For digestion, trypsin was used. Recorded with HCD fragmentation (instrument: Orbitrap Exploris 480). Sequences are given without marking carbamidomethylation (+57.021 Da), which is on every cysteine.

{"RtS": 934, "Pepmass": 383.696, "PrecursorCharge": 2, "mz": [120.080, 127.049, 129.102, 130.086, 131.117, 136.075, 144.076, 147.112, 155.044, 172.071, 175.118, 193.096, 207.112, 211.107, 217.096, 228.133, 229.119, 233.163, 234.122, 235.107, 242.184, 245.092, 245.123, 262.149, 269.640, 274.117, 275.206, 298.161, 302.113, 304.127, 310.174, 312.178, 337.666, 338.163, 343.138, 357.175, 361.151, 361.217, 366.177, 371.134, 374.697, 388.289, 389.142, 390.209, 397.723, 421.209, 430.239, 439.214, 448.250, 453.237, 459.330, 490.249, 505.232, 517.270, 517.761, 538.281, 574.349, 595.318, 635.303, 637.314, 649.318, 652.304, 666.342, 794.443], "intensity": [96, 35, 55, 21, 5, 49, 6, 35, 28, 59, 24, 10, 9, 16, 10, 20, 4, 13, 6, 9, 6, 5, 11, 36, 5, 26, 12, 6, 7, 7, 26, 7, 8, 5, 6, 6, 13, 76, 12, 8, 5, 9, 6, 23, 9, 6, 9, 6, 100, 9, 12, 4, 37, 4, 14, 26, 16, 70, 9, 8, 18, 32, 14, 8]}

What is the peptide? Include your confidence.
GNFSVSR (confidence 0.99)

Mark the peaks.
imm F	120.08
a2	144.08
b2-NH3	155.04
b2	172.07
y1	175.12
int(FS-CO)	207.11
int(FS-H2O)	217.10
int(FS)	235.11
y2-NH3	245.12
y2	262.15
y5++	298.16
b3-NH3	302.11
y3	361.22
b4-NH3	389.14
y4-H2O	430.24
y4	448.25
b5	505.23
y5	595.32

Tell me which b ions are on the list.
b2 and b5.

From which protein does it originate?
Probable exosome complex exonuclease RRP44 (dis-3, Q17632), residues 254 to 260.

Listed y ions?
y1, y2, y3, y4 and y5.

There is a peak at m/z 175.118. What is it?
Peak m/z 175.118 -> y1: the last residue (R), charge 1+.